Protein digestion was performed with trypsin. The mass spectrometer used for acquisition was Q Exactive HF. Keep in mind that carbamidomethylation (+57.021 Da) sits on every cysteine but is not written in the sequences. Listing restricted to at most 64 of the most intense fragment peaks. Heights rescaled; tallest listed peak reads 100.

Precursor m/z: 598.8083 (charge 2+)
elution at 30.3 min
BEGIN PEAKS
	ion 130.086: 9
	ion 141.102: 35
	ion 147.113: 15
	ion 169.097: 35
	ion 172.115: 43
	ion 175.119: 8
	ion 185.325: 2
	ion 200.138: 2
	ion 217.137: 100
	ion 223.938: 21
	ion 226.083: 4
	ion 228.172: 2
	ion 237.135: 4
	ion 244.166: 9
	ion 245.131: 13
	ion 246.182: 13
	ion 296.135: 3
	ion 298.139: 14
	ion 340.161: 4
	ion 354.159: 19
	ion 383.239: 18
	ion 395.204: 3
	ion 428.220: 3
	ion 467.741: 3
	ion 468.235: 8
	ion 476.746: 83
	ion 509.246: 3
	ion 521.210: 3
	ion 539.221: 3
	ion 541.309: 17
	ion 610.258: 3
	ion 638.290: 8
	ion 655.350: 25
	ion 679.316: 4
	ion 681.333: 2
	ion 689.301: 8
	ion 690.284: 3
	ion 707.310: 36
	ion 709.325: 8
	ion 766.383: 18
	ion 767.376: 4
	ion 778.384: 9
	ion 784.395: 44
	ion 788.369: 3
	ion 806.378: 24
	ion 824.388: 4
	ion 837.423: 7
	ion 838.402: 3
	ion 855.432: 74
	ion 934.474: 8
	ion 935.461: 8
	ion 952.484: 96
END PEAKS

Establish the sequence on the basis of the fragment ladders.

Precursor m/z = 598.8083, charge = 2+, neutral mass = 1195.602 Da.

y-ion ladder, read starting at the C-terminus, from H2O plus a proton (19.018):
y1 147.113: +128.095 = K
y2 246.182: +99.069 = V
y3 383.239: +137.057 = H
y5 541.309: +158.070 = a gap that fits A + S, or G + T (order open)
y6 655.350: +114.041 = N
y7 784.395: +129.045 = E
y8 855.432: +71.037 = A
y9 952.484: +97.052 = P
From the end of the y ladder to the whole peptide (MH+): 244.13 = a gap that fits F + P, or L/I + M (order open)

These steps get as far as (244.13 Da)PAEN(158.070 Da)HVK, leaving the gaps open.

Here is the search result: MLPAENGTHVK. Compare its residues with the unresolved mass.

- ML: calculated 244.125, observed 244.13
- GT: calculated 158.069, observed 158.070
The peptide's calculated mass is 1195.602 Da.

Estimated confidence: 0.99
Annotated peaks: 130.086 = y1-NH3+, 141.102 = int. PA-CO, 147.113 = y1+, 169.097 = int. PA, 217.137 = a2+, 228.172 = y2-H2O+, 237.135 = int. HV, 245.131 = b2+, 246.182 = y2+, 296.135 = int. GTH, 298.139 = int. PAE, 383.239 = y3+, 395.204 = int. GTHV, 428.220 = y8++, 467.741 = y9-H2O++, 468.235 = y9-NH3++, 476.746 = y9++, 541.309 = y5+, 655.350 = y6+, 766.383 = y7-H2O+, 784.395 = y7+, 837.423 = y8-H2O+, 838.402 = y8-NH3+, 855.432 = y8+, 934.474 = y9-H2O+, 935.461 = y9-NH3+, 952.484 = y9+